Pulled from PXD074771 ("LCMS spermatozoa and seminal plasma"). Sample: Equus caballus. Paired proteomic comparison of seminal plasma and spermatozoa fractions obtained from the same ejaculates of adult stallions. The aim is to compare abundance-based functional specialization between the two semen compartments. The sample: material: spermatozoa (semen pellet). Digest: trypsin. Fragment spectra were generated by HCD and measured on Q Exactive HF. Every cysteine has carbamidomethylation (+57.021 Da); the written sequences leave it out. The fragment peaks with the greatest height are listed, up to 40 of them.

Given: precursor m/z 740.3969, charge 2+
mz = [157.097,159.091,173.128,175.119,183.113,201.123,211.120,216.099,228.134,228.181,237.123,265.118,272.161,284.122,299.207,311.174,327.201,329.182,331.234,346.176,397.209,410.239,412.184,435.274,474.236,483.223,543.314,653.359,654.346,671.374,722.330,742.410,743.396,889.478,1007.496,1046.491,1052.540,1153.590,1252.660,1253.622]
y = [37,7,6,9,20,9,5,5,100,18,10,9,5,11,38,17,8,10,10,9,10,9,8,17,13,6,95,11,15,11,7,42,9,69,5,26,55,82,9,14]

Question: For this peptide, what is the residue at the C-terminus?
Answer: That is lysine (K).

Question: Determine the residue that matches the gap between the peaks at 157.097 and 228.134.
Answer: With a residue mass of 71.037, alanine (A) matches the gap of 71.037.

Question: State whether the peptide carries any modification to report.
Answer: Negative.

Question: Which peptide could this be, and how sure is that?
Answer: VGAVTYFAQPDALK
Confidence: 0.99

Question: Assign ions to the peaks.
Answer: 331.234: y3; 543.314: y5; 671.374: y6; 742.410: y7; 889.478: y8; 1052.540: y9; 1153.590: y10; 1252.660: y11; 157.097: b2; 228.134: b3; 327.201: b4; 653.359: y6-H2O; 654.346: y6-NH3; 410.239: b5-H2O; 299.207: a4; 173.128: internal VT-CO; 183.113: internal VT-H2O; 201.123: internal VT; 237.123: internal TY-CO; 265.118: internal TY; 272.161: internal AVT; 284.122: internal PDA; 329.182: internal GAVT; 397.209: internal PDAL; 412.184: internal TYF; 483.223: internal TYFA

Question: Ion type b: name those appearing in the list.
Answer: b2, b3 and b4.

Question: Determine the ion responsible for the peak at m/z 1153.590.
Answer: The annotation at m/z 1153.590 is y10, which stands for the last 10 residues (TYFAQPDALK), charge 1+.

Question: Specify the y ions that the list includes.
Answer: y3, y5, y6, y7, y8, y9, y10 and y11.

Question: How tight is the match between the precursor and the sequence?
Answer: +1.6 ppm, based on a calculated m/z of 740.3957.